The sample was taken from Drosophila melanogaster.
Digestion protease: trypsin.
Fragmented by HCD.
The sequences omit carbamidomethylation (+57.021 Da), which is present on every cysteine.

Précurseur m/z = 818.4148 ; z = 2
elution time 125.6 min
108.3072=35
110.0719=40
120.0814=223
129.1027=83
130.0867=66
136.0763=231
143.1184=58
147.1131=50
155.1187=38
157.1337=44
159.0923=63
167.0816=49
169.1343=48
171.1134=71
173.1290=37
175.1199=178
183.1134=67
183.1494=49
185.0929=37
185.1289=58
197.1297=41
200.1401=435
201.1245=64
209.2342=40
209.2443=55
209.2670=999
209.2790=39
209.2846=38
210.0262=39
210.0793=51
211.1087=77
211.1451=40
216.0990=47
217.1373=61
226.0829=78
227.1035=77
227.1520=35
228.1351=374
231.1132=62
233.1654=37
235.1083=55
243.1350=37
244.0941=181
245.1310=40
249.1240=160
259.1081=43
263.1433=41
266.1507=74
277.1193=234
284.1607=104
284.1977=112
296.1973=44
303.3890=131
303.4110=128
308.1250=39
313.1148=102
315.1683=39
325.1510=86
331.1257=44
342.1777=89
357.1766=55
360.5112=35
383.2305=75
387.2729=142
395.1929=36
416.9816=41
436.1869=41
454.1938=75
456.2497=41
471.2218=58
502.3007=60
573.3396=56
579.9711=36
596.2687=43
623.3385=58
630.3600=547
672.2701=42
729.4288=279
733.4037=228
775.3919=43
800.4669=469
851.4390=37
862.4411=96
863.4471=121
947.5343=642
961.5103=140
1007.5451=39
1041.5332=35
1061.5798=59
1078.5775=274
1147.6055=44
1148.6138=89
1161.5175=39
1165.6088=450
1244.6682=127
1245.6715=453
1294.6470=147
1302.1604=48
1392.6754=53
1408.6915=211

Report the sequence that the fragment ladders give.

The neutral mass of the precursor (m/z 818.4148, 2+) is 1634.815 Da.

Stepping through the y ions from the C-terminus, beginning from water plus a proton (19.018):
y1 175.1199: +156.1021 = R
y3 387.2729: +212.1530 = tentatively L/I + V, order unknown
y4 502.3007: +115.0278 = D
y5 573.3396: +71.0389 = A
y6 630.3600: +57.0204 = G
y7 729.4288: +99.0688 = V
y8 800.4669: +71.0381 = A
y9 947.5343: +147.0674 = F
y10 1078.5775: +131.0432 = M
y11 1165.6088: +87.0313 = S
y12 1294.6470: +129.0382 = E
y13 1408.6915: +114.0445 = N
From the end of the y ladder to the whole peptide (MH+): 227.13 = tentatively A + R, or L/I + N, or Q + V, order unknown

The b ladder begins at 1.007 (a proton) and is read from the N-terminus:
b2 228.1351: +227.1278 = tentatively A + R, or L/I + N, or Q + V, order unknown
b3 342.1777: +114.0426 = N
b4 471.2218: +129.0441 = E

Reading, N- to C-terminus: <gap 227.1278>NESMFAVGAD<gap 212.1530>R (unresolved stretches are given as masses).

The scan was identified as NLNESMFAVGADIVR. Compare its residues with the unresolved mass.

- NL: calculated 227.127, observed 227.1278
- IV: calculated 212.152, observed 212.1530
Calculated mass 1634.809 Da; observed 1634.815 Da.

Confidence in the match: 0.99
Matched peaks: imm F at 120.08, int. AV-CO at 143.12, int. AV at 171.11, y1 at 175.12, a2 at 200.14, b2-NH3 at 211.11, int. NE-CO at 216.10, int. NE-H2O at 226.08, b2 at 228.14, int. NE at 244.09, int. NES-H2O at 313.11, b3-NH3 at 325.15, int. NES at 331.13, b3 at 342.18, int. LNE at 357.18, y3 at 387.27, b4-NH3 at 454.19, b4 at 471.22, y4 at 502.30, y5 at 573.34, y6 at 630.36, b6-NH3 at 672.27, y7 at 729.43, y8 at 800.47, y9 at 947.53, y10 at 1078.58, y11-H2O at 1147.61, y11 at 1165.61, y12 at 1294.65, y13 at 1408.69